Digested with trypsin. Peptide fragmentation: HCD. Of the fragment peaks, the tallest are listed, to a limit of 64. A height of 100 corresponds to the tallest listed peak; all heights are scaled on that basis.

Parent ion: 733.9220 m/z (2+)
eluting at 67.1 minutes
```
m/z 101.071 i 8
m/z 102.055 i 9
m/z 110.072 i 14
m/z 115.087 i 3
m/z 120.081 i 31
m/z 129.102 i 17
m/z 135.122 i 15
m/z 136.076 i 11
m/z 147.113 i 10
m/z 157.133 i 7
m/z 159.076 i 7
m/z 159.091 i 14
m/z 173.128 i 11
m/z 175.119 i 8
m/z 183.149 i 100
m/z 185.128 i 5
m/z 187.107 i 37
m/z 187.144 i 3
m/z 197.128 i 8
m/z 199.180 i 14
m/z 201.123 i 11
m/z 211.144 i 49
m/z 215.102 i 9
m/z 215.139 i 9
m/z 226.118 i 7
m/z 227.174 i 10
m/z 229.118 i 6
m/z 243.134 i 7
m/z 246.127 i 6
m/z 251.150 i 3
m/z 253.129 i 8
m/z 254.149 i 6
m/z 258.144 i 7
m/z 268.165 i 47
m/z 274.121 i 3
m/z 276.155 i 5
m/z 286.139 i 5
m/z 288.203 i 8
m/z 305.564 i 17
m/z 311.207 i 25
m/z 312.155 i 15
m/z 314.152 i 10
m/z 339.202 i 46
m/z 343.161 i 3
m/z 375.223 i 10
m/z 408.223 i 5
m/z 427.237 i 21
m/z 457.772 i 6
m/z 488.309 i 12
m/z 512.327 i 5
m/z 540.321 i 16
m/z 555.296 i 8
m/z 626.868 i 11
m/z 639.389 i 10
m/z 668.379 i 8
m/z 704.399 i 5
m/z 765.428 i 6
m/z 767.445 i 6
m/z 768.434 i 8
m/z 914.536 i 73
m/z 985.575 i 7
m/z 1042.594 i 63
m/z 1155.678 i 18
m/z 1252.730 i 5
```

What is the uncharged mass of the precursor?
1465.829 Da = 2 × (m/z − 1.00728).

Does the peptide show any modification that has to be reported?
The answer is no.

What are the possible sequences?
DVPLGAPLCIIVEK
Probability correct: 0.90

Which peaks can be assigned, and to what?
147.11	y1
276.16	y2
375.22	y3
488.31	y4
704.40	y6
914.54	y8
457.77	y8^2
985.58	y9
1042.59	y10
1155.68	y11
1252.73	y12
626.87	y12^2
215.10	b2
312.16	b3
129.10	y1-H2O
258.14	y2-H2O
187.11	a2
226.12	internal GAP
268.17	internal PLG
314.15	internal PLC
339.20	internal PLGA
427.24	internal PLCI
540.32	internal PLCII
639.39	internal PLCIIV
102.06	imm. E